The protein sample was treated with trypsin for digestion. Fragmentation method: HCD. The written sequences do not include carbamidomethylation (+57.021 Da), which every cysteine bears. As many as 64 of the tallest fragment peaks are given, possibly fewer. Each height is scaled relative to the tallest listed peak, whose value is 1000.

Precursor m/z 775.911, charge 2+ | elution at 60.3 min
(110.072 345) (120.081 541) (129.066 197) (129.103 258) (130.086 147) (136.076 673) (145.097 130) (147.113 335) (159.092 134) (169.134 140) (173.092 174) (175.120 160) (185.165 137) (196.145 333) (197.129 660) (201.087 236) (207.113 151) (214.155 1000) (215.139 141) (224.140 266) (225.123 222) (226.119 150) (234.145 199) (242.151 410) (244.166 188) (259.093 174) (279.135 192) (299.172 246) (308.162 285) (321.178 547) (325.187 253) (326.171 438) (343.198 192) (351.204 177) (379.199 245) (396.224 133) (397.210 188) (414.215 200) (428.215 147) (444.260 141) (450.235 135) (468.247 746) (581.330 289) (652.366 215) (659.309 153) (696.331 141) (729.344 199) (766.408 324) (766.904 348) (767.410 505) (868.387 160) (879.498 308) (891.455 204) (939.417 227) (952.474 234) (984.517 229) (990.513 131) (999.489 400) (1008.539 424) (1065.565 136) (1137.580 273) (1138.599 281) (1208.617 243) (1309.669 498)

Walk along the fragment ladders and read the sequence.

The uncharged mass of the precursor at m/z 775.911 (2+) is 1549.807 Da.

Series: y; read from: C-terminus; start: water plus a proton (19.018):
y1 147.113: +128.095 = K
y2 234.145: +87.032 = S
y3 321.178: +87.033 = S
y4 468.247: +147.069 = F
y5 581.330: +113.083 = L/I
y6 652.366: +71.036 = A
y7 766.408: +114.042 = N
y8 879.498: +113.090 = L/I
y9 1008.539: +129.041 = E
y10 1137.580: +129.041 = E
y11 1208.617: +71.037 = A
y12 1309.669: +101.052 = T
Remaining mass between the last y ion and MH+: 241.15 = possibly L/I + Q

The b series is read from the N-terminus and starts from a proton (1.007):
b2 242.151: +241.144 = possibly L/I + Q
b3 343.198: +101.047 = T

Putting the steps together: (241.144 Da)TAEELNALFSSK. This is not a full sequence. L stands for leucine or isoleucine, which have the same mass.

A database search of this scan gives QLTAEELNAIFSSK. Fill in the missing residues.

QL accounts for the 241.144 gap (calc. 241.143).
Its calculated mass is 1549.799 Da, and the precursor gives 1549.807.

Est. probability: 0.99
What each peak is: 214.155: a2, 468.247: y4, 197.129: int(LT-H2O), 321.178: y3, 120.081: F immonium, 767.410: prec-H2O²⁺ M+1, 1309.669: y12, 326.171: b3-NH3, 1008.539: y9, 242.151: b2, 766.904: prec-H2O²⁺, 147.113: y1, 766.408: y7, 879.498: y8, 581.330: y5, 1137.580: y10, 224.140: b2-H2O, 129.103: y1-H2O, 325.187: b3-H2O, 299.172: int(LNA), 1208.617: y11, 201.087: int(AE), 952.474: b9-H2O, 225.123: b2-NH3, 652.366: y6, 234.145: y2, 343.198: b3, 397.210: b4-NH3, 259.093: int(EE), 173.092: int(TA), 428.215: int(ELNA), 130.086: y1-NH3, 215.139: int(LT), 1065.565: b10-H2O, 450.235: y4-H2O, 396.224: b4-H2O, 145.097: int(TA-CO)